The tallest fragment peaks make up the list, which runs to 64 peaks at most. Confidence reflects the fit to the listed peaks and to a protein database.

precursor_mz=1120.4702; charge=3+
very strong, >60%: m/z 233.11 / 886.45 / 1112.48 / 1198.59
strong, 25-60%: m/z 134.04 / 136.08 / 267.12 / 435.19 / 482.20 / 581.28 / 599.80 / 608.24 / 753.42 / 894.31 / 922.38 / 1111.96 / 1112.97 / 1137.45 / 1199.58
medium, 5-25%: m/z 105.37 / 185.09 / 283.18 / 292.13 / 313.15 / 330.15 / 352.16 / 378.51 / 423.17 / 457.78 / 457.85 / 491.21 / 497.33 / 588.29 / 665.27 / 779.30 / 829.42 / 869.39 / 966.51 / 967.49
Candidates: {"MYQGGAGGAEGSAPSYSGGDDDMPSGAGPKIEEVD": 0.90}
Modified residues: none | Matched intensity: 56% | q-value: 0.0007 | Protein match: Uncharacterized protein (AXG93_3506s1130, A0A176VKF2) | Protein positions: 616-650 | Species: Marchantia polymorpha | Neutral mass: 3358.389 Da
Ions assigned:
134.04	y1
136.08	imm. Y
185.09	int PS
233.11	y2
267.12	a2
283.18	int GPK
292.13	int YQ
313.15	int GSAP
423.17	b3
435.19	int PSYS
599.80	y12^2
608.24	b6
665.27	b7
829.42	y7
886.45	y8
922.38	b10
1111.96	y22^2
1137.45	b13
1198.59	y12

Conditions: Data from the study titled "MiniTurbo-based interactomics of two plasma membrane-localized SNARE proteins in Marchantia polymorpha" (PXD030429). The analysed material came from Marchantia polymorpha. Digestion: trypsin. The mass spectrometer used was Q Exactive, with HCD as the fragmentation method.